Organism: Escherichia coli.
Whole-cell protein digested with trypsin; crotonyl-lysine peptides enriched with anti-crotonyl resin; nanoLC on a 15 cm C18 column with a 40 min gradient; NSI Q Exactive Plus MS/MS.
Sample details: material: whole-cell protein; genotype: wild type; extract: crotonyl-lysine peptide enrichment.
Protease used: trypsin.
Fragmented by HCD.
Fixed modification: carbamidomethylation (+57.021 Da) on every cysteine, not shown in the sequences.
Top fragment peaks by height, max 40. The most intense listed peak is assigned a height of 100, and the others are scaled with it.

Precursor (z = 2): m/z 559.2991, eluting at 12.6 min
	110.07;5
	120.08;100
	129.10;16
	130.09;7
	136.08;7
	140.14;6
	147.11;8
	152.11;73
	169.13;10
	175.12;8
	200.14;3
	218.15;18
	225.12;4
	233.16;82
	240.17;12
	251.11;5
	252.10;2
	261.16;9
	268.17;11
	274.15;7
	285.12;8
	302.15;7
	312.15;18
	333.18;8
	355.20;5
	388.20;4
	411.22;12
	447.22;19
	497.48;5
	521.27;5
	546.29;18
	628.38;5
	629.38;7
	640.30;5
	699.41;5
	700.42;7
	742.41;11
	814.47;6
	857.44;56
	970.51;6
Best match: FIDK(cr)VNDAK, probability 0.99
Mods: crotonylation on K4
Calculated mass: 1116.5815 Da
Bonds covered: 8 of 8
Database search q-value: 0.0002
Neutral mass: 1116.584 Da
What each peak is: 147.11 = y1, 218.15 = y2, 333.18 = y3, 447.22 = y4, 546.29 = y5, 742.41 = y6, 857.44 = y7, 970.51 = y8, 261.16 = b2, 129.10 = y1-H2O, 130.09 = y1-NH3, 200.14 = y2-H2O, 233.16 = a2, 312.15 = internal DK(cr), 411.22 = internal DK(cr)V, 120.08 = imm. F